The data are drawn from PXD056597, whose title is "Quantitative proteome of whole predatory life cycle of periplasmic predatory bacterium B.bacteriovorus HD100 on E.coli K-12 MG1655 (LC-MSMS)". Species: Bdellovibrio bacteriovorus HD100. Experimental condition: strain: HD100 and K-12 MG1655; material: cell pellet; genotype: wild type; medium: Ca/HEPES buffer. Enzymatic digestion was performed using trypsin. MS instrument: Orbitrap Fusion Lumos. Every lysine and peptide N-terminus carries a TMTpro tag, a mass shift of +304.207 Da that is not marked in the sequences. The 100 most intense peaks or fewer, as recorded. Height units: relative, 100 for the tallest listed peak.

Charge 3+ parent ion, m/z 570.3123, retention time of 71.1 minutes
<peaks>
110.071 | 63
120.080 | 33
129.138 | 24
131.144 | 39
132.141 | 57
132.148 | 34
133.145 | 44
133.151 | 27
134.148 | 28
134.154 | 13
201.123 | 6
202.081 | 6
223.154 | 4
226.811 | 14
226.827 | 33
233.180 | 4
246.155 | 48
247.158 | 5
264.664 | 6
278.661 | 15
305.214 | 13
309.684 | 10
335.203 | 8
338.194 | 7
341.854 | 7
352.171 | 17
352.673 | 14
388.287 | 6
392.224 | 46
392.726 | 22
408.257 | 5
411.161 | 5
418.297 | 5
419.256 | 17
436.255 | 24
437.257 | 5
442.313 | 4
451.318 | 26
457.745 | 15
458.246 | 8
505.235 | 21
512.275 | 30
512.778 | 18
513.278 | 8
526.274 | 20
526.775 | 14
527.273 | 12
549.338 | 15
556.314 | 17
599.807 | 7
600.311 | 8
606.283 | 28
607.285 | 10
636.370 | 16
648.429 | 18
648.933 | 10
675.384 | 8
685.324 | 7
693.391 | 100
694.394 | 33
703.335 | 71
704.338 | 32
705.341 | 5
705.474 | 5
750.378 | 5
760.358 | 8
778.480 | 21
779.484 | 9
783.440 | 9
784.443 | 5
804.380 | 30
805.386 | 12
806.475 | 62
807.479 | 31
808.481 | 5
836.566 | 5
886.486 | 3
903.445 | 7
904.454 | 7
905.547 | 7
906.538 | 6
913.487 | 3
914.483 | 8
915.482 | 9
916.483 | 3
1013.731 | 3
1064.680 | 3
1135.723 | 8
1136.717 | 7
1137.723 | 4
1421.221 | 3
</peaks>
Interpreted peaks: b4 at 693.391 | y7 at 703.335 | b5 at 806.475 | reporter at 132.141 | y2 at 246.155 | reporter at 133.145 | reporter at 131.144 | reporter at 132.148 | b4 isotope at 694.394 | y7 isotope at 704.338 | b5 isotope at 807.479 | y8 at 804.380 | y6 at 606.283 | reporter at 134.148 | reporter at 133.151 | b1 at 436.255 | reporter at 129.138 | y5 at 505.235 | a5 at 778.480 | y7++ at 352.171 | b3 at 636.370 | b2 at 549.338 | y7++ isotope at 352.673 | tag ion at 305.214 | reporter at 134.154 | y8 isotope at 805.386 | y6 isotope at 607.285 | a5 isotope at 779.484 | b4-H2O at 675.384 | b6 at 905.547 | y9 isotope at 904.454 | y7-H2O at 685.324 | y9 at 903.445 | internal LS at 201.123 | b5 2nd isotope at 808.481 | y7 2nd isotope at 705.341 | a1 at 408.257 | b1 isotope at 437.257 | y2 isotope at 247.158
Sequences that fit: {"MLSGLVTPTSGDAR": "99%"}
Modifications: only the fixed ones; Precursor error: +0.0 ppm; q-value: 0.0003; Protein match: ABC-type daunorubicin resistance ATP-binding protein (drrA, Q6MHF8); Position in protein: 70-83; Organism: Bdellovibrio bacteriovorus; Observed mass: 1707.915 Da; Order not shown by the fragments: S10-D12, A13-R14